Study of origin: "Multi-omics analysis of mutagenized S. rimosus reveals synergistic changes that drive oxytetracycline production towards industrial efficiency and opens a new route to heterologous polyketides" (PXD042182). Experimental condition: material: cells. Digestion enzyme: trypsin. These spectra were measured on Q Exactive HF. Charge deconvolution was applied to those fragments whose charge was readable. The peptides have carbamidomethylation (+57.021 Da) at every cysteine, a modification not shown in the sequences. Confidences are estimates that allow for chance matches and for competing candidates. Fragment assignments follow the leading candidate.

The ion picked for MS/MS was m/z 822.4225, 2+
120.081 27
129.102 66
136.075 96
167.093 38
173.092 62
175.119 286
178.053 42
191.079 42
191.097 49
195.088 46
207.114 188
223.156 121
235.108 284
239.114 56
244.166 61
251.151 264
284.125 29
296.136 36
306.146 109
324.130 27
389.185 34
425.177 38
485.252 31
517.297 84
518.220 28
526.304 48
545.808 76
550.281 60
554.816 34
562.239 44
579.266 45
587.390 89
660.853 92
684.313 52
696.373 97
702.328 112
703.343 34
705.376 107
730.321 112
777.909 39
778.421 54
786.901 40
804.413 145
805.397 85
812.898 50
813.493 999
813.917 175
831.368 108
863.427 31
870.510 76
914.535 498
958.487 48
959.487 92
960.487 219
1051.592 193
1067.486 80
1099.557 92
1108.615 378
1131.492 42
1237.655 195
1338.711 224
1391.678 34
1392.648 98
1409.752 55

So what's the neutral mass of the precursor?
Evaluating 2 × (m/z − 1.00728) gives 1642.830 Da.

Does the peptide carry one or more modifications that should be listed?
No, there is none to report.

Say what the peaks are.
y1 175.12
y5 587.39
y7 813.49
y8 914.54
y9 1051.59
y9++ 526.30
y10 1108.62
y10++ 554.82
y11 1237.66
y12 1338.71
y13 1409.75
y13++ 705.38
y14++ 786.90
b2 235.11
b3 306.15
b7 730.32
b8 831.37
y9-H2O++ 517.30
y10-H2O++ 545.81
y12-H2O++ 660.85
y13-H2O++ 696.37
y14-H2O++ 777.91
b4-H2O 389.19
b5-H2O 518.22
a2 207.11
a7 702.33
parent-NH3++ 813.92
int. GH-CO 167.09
int. AT 173.09
int. GH 195.09
int. HT 239.11
int. GHT 296.14
int. EGH 324.13
int. TEGH 425.18
imm. Y 136.08

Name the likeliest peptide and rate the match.
AYATEGHTPETVLVR 0.99

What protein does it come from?
Phosphoserine phosphatase RsbP (rsbP1, A0ABY3YU87), residues 422 to 436.

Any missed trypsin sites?
Missed cleavages: none.

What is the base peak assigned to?
m/z 813.493 corresponds to y7, i.e. the last 7 residues (PETVLVR), charge 1+.

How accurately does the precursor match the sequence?
Error -0.6 ppm vs. calculated m/z 822.4230.